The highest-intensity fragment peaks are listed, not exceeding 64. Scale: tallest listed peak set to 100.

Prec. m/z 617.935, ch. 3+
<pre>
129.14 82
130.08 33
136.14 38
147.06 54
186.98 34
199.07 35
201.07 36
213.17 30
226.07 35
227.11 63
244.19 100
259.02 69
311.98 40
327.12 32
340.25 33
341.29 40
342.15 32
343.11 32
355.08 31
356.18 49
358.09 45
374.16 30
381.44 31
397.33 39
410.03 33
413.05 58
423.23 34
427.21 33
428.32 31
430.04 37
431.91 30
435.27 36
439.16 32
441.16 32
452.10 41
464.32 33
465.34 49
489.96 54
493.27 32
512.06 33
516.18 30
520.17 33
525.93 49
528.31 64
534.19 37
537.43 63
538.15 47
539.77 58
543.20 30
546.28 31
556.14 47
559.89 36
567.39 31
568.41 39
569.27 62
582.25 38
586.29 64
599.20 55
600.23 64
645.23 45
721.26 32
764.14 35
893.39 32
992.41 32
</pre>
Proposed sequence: EEVASEPEEAAS[Phospho]PTTPK (0.60); else EEVASEPEEAASPTT[Phospho]PK (0.35)
From protein: Nucleolar protein 56 (Nop56, Q9D6Z1); Location: 532-548; Protein's organism: Mus musculus; Measured neutral mass: 1850.783 Da
Matched peaks (first sequence): 147.06 [y1], 244.19 [y2], 543.20 [y5], 259.02 [b2], 358.09 [b3], 516.18 [b5], 645.23 [b6], 226.07 [y2-H2O]

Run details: Sample species: Mus musculus. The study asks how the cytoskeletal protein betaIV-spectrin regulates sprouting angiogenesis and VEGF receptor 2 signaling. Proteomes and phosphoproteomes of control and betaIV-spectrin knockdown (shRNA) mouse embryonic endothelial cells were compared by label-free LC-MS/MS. Recorded for this sample: material: endothelial cells; extract: phosphopeptide enrichment, Fe-NTA. For these measurements the instrument was Orbitrap Fusion Lumos. Fragments were measured at unit resolution, so match them within 0.5 m/z.